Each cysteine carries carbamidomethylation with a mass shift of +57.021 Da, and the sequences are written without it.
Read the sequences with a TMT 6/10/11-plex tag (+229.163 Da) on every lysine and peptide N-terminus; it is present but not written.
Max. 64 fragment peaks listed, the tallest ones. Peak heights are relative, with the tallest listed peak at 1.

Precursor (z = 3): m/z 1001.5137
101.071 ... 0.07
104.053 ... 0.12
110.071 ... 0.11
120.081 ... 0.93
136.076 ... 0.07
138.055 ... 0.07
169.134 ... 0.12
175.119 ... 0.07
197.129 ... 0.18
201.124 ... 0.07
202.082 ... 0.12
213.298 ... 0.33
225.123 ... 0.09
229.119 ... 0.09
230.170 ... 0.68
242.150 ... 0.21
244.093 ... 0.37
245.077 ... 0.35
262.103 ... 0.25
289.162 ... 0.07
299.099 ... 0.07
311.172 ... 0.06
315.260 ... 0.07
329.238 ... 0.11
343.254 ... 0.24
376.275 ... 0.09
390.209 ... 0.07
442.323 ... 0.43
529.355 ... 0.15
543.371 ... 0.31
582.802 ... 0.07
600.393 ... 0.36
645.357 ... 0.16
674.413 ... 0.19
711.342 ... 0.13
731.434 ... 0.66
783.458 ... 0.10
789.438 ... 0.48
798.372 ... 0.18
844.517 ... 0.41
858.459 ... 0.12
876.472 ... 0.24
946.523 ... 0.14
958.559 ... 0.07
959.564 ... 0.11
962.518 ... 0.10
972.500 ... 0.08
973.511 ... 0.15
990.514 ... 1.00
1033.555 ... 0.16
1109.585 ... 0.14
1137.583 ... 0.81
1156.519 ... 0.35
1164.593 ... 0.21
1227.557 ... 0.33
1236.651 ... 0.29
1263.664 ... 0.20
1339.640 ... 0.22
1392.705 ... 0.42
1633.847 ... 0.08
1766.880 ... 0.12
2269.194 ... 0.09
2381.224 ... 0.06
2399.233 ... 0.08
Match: IVTMDSNFVPVNDKYSMVELQD
Probability correct: 0.99
Formula: C127[13C]8H214N28[15N]2O42S2
Calculated mass: 3001.5182 Da
Bond coverage: 11 of 21
Measured neutral mass: 3001.519 Da
Residues the ladder does not order: P10-S16, M17-L20, Q21-D22
Peak identities:
101.071 ... 0.07 imm. Q
104.053 ... 0.12 imm. M
110.071 ... 0.11 unknown
120.081 ... 0.93 imm. F
136.076 ... 0.07 imm. Y
138.055 ... 0.07 unknown
169.134 ... 0.12 internal-VP-28
175.119 ... 0.07 unknown
197.129 ... 0.18 internal-VP
201.124 ... 0.07 internal-VT
202.082 ... 0.12 internal-SN
213.298 ... 0.33 unknown
225.123 ... 0.09 unknown
229.119 ... 0.09 internal-VE
230.170 ... 0.68 cleaved tag
242.150 ... 0.21 internal-LQ
244.093 ... 0.37 y2-18
245.077 ... 0.35 y2-17
262.103 ... 0.25 y2
289.162 ... 0.07 unknown
299.099 ... 0.07 unknown
311.172 ... 0.06 internal-PVN
315.260 ... 0.07 a1
329.238 ... 0.11 unknown
343.254 ... 0.24 b1
376.275 ... 0.09 unknown
390.209 ... 0.07 unknown
442.323 ... 0.43 b2
529.355 ... 0.15 unknown
543.371 ... 0.31 b3
582.802 ... 0.07 unknown
600.393 ... 0.36 unknown
645.357 ... 0.16 unknown
674.413 ... 0.19 b4
711.342 ... 0.13 unknown
731.434 ... 0.66 unknown
783.458 ... 0.10 internal-PVNDK
789.438 ... 0.48 b5
798.372 ... 0.18 unknown
844.517 ... 0.41 unknown
858.459 ... 0.12 b6-18
876.472 ... 0.24 b6
946.523 ... 0.14 internal-PVNDKY
958.559 ... 0.07 unknown
959.564 ... 0.11 unknown
962.518 ... 0.10 a7
972.500 ... 0.08 b7-18
973.511 ... 0.15 unknown
990.514 ... 1.00 b7
1033.555 ... 0.16 unknown
1109.585 ... 0.14 a8
1137.583 ... 0.81 b8
1156.519 ... 0.35 unknown
1164.593 ... 0.21 unknown
1227.557 ... 0.33 unknown
1236.651 ... 0.29 b9
1263.664 ... 0.20 unknown
1339.640 ... 0.22 unknown
1392.705 ... 0.42 unknown
1633.847 ... 0.08 unknown
1766.880 ... 0.12 y13
2269.194 ... 0.09 b16
2381.224 ... 0.06 unknown
2399.233 ... 0.08 unknown

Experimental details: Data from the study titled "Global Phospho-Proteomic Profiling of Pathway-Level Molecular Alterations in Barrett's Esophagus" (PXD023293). Source organism: Homo sapiens. The sample: material: esophageal biopsy; multiplexed: Barrett's esophagus, paired adjacent normal and non-Barrett's control biopsies. Proteins were subjected to digestion with trypsin. Instrument: Q Exactive HF-X. These are deconvoluted peaks, so an ion of higher charge, the precursor included, can appear at its 1+ m/z.